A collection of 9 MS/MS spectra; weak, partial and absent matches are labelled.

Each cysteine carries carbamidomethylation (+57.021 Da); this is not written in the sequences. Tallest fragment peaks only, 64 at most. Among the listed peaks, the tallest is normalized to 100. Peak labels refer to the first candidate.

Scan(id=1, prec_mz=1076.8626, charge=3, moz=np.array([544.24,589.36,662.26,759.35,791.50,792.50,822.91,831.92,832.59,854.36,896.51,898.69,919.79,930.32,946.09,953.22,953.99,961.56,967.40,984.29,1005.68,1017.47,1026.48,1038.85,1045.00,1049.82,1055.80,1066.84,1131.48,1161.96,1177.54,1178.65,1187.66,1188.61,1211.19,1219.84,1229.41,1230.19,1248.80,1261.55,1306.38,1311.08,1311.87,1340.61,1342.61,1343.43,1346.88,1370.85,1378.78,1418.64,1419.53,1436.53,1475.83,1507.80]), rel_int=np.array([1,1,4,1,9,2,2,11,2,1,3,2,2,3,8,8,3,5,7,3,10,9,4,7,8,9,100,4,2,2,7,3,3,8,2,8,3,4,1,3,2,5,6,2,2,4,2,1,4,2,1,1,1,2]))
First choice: unidentified
Neutral mass: 3227.566 Da

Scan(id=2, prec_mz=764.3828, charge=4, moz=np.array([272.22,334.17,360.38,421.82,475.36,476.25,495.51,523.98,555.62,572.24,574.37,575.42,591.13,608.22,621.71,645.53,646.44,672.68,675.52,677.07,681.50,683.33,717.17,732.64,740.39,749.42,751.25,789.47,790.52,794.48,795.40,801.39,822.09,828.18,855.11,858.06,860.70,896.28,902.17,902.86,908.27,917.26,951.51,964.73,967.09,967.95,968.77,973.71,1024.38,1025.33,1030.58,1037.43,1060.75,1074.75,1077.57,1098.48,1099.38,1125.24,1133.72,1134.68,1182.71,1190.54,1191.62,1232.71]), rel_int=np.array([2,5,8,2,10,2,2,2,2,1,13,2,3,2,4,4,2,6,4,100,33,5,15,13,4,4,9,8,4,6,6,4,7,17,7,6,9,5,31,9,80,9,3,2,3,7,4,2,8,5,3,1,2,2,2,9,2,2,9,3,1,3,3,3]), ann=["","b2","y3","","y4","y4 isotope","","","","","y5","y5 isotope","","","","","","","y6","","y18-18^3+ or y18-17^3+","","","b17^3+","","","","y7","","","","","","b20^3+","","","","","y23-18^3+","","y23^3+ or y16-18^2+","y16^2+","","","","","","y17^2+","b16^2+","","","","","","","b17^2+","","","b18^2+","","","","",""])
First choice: DW(diox)SHYFKIIEDLRAQIFANTVDNAR, high
Cleavages seen: 10 of 24
From protein: Keratin, type I cytoskeletal 18 (KRT18, P05783)
Neutral mass: 3053.502 Da

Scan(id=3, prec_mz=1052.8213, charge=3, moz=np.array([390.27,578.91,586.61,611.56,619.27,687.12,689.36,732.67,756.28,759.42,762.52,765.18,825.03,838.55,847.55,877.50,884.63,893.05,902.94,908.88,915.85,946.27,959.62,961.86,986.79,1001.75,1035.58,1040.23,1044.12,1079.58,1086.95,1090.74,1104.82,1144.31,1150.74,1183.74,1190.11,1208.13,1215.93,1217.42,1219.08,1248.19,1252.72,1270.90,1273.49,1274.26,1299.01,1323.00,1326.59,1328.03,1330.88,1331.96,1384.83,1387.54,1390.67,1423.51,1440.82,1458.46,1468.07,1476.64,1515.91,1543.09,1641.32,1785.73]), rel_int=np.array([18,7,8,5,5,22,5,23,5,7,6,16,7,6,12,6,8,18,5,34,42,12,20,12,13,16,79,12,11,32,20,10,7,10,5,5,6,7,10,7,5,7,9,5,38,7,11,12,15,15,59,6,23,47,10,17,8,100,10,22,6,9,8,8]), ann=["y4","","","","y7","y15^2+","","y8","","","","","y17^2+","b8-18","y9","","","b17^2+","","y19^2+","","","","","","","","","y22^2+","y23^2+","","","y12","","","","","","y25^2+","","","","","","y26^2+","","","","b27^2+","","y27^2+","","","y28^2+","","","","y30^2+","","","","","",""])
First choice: LQAALDDEE(me)AGGRPAM(ox)EPGNGSLDLGGDSAGR, low; or LQAALDDE(me)EAGGRPAM(ox)EPGNGSLDLGGDSAGR, very low; or LQAALDD(me)EEAGGRPAM(ox)EPGNGSLDLGGDSAGR, very low
The fragments leave the site open.
From protein: Heterogeneous nuclear ribonucleoprotein U (HNRNPU, Q00839)
Neutral mass: 3155.442 Da

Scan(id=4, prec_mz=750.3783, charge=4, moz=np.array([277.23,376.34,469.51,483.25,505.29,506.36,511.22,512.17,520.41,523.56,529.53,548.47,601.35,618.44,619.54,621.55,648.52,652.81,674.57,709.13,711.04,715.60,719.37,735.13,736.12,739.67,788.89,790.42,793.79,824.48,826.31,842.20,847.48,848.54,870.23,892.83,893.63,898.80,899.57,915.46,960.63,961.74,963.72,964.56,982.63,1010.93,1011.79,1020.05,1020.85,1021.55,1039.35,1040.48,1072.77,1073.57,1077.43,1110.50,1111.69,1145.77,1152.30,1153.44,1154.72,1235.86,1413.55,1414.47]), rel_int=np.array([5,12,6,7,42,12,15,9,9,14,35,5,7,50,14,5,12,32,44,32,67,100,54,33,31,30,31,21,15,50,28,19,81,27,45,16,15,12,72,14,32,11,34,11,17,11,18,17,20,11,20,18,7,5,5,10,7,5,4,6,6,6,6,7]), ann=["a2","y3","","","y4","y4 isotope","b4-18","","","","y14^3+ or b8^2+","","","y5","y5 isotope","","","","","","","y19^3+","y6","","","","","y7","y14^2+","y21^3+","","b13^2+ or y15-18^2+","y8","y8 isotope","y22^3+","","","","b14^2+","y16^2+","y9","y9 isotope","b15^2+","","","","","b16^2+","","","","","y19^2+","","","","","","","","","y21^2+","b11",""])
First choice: (+26)-DYSHYYTTIQDLRDKILGATIENSR, high
Cleavages seen: 14 of 24
From protein: Keratin, type I cytoskeletal 19 (KRT19, P08727)
Neutral mass: 2997.484 Da

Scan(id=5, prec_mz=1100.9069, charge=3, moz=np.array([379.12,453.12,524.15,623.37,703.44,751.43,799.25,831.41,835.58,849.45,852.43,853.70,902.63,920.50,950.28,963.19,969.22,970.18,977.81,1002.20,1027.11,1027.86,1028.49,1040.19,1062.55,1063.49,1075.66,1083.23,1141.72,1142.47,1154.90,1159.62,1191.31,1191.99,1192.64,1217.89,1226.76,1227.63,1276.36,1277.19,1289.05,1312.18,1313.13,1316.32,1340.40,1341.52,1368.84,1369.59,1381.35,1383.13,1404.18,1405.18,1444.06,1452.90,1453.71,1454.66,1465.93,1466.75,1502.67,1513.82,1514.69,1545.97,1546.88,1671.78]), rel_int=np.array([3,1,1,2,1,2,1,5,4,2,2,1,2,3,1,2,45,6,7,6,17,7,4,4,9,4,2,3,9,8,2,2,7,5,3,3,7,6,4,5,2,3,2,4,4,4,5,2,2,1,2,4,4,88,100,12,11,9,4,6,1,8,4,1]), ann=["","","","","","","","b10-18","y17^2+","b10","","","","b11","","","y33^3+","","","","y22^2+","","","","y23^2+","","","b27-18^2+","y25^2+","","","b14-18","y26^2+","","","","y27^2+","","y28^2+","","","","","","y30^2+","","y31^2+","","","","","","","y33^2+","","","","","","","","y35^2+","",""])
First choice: (+26)-LASVPAGGAVAVSAAPGSAAPAAGSAPAAAEEKKDEK, very low
Neutral mass: 3299.699 Da

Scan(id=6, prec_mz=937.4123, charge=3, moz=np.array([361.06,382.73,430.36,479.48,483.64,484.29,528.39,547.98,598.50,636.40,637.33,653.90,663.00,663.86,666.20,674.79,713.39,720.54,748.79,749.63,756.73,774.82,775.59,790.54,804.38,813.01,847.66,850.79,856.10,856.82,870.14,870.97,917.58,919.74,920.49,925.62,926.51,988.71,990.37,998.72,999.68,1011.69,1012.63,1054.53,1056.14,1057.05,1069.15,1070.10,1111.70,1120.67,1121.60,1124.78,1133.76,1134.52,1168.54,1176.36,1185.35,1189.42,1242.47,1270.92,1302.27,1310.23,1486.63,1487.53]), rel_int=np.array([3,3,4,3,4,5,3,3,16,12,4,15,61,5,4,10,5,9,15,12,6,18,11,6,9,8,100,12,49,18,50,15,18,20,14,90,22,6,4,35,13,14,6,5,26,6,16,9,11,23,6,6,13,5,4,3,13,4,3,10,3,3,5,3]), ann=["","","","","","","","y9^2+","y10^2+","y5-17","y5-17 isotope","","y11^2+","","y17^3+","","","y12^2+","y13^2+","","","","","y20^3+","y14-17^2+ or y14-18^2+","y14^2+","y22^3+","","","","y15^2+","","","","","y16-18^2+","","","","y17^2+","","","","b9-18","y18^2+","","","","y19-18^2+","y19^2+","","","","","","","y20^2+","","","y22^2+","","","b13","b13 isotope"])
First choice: (+26)-EDGNEEDKENQGDETQGQQPPQRR, moderate
Neutral mass: 2809.215 Da

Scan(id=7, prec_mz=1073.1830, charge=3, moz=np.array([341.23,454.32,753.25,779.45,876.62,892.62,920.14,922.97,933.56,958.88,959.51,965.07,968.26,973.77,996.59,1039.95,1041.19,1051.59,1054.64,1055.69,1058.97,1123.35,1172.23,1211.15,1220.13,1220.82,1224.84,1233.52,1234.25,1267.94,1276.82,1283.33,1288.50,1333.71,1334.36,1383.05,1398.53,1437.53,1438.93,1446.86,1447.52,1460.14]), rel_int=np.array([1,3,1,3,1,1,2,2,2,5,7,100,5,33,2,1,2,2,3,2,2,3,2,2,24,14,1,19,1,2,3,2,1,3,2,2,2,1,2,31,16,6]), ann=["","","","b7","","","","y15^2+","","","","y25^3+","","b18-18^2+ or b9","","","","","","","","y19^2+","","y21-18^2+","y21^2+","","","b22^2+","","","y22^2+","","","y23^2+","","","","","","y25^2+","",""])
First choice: (+26)-DAIPENLPPLTADFAEDKDVCKNYQEAK, very low
Neutral mass: 3216.527 Da

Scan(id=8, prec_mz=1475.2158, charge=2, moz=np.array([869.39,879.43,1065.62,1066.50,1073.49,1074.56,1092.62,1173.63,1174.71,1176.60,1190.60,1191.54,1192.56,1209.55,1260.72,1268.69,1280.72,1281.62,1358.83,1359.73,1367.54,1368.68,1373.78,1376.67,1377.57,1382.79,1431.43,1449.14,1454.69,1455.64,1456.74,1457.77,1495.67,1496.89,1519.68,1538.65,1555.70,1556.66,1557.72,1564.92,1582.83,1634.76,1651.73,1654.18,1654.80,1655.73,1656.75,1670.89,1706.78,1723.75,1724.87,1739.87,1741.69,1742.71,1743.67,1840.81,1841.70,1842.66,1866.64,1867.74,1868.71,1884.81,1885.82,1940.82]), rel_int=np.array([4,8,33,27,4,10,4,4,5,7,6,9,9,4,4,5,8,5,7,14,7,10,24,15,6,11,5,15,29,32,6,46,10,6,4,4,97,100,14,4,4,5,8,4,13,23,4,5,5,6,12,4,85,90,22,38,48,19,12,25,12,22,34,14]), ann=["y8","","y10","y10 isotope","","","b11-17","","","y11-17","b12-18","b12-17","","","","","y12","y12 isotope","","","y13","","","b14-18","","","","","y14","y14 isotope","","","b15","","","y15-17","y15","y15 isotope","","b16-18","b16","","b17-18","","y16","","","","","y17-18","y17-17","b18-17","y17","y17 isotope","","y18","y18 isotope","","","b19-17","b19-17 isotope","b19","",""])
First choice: QSSGLYSLSSVVSVTSSSQPVTCNVAHPA, high
Cleavages seen: 9 of 28
Neutral mass: 2948.417 Da
Cleavage: one end was not made by the enzyme

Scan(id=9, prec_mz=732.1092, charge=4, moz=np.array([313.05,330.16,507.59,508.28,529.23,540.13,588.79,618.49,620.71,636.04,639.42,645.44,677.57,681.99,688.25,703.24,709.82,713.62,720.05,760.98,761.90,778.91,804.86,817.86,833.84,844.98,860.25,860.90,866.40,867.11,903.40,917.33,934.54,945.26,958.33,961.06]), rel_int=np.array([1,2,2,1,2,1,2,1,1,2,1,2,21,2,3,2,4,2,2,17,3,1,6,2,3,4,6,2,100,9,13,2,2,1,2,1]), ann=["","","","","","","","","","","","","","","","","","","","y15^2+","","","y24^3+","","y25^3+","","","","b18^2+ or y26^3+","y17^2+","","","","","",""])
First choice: SNQPSPAVHSSTVIPTGAYGQVAHSM(ox)ASK, very low; or SNQPSPAVHSSTVIP(ox)TGAYGQVAHSMASK, very low; or SNQPSPAVHSSTVIPTGAYGQVAH(ox)SMASK, very low
The fragments leave the site open.
Neutral mass: 2924.408 Da

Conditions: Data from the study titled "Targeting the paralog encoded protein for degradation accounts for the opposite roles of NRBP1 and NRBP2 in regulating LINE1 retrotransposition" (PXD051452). Taxonomy: Homo sapiens. The sample was digested using trypsin. Fragment m/z values are accurate only to about 0.5.